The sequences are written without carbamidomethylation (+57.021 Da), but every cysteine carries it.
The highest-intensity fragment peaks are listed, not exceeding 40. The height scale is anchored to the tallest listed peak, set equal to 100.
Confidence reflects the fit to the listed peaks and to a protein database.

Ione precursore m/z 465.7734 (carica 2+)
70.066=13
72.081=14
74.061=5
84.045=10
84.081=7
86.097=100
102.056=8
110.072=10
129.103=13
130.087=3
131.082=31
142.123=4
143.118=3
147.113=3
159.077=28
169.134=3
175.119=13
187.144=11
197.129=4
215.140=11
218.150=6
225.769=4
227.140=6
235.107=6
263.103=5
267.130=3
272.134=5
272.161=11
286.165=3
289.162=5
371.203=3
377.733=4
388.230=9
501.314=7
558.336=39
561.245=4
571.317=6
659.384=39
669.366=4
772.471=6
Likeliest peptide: SALTGLVNR [99%]
Mods: none | Molecular formula: C39H71N13O13 | Calculated monoisotopic mass: 929.5294 Da | Precursor error: +3.0 ppm | Matched intensity: 74% | Bonds covered: 7 of 8 | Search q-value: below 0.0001 | Protein: DNA gyrase subunit B (gyrB, A0ABY6II57) | Residues: 337-345 | Protein's organism: Streptomyces peucetius | Observed mass: 929.532 Da | Residues the ladder does not order: S1-A2
Labelled peaks: 72.081 (immonium V) | 74.061 (immonium T) | 86.097 (immonium L/I) | 131.082 (a2+) | 159.077 (b2+) | 175.119 (y1+) | 187.144 (int LT-CO) | 197.129 (int LT-H2O) | 215.140 (int LT) | 272.134 (y2-NH3+) | 272.161 (b3+) | 289.162 (y2+) | 371.203 (y3-NH3+) | 377.733 (y7-H2O++) | 388.230 (y3+) | 501.314 (y4+) | 558.336 (y5+) | 659.384 (y6+) | 772.471 (y7+)

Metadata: Sample: Streptomyces peucetius subsp. caesius. Proteins were cut into peptides with trypsin. Fragment spectra were generated by HCD and measured on Q Exactive HF.